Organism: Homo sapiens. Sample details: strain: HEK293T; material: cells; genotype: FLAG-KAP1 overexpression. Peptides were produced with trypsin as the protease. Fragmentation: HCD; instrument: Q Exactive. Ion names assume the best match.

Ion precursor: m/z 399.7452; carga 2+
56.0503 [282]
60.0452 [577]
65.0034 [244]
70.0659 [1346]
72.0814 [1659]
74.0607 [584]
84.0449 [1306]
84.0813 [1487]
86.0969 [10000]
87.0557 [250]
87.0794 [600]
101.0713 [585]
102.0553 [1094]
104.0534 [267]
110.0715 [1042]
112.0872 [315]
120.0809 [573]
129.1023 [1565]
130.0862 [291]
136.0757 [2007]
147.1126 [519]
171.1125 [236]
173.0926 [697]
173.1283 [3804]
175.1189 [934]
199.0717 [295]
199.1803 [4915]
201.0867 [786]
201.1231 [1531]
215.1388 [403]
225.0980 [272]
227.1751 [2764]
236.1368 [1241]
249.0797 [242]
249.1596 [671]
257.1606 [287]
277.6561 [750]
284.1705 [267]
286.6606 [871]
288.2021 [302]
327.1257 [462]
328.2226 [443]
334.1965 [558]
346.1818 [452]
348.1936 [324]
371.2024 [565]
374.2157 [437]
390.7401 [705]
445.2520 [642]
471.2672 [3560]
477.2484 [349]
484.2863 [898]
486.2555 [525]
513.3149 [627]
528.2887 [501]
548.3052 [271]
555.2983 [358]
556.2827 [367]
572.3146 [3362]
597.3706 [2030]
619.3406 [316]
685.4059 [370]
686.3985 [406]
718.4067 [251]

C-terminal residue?
Arginine, R.

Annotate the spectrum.
175.1189: y1+; 374.2157: y3+; 471.2672: y4+; 236.1368: y4++; 572.3146: y5+; 286.6606: y5++; 227.1751: b2+; 328.2226: b3+; 277.6561: y5-H2O++; 334.1965: y6-H2O++; 199.1803: a2+; 390.7401: prec-H2O++; 215.1388: internal-LT; 70.0659: immonium P; 74.0607: immonium T; 84.0449: immonium Q-NH3; 86.0969: immonium L/I; 101.0713: immonium Q; 112.0872: immonium R-NH3

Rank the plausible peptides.
  LLTPAQR (0.98)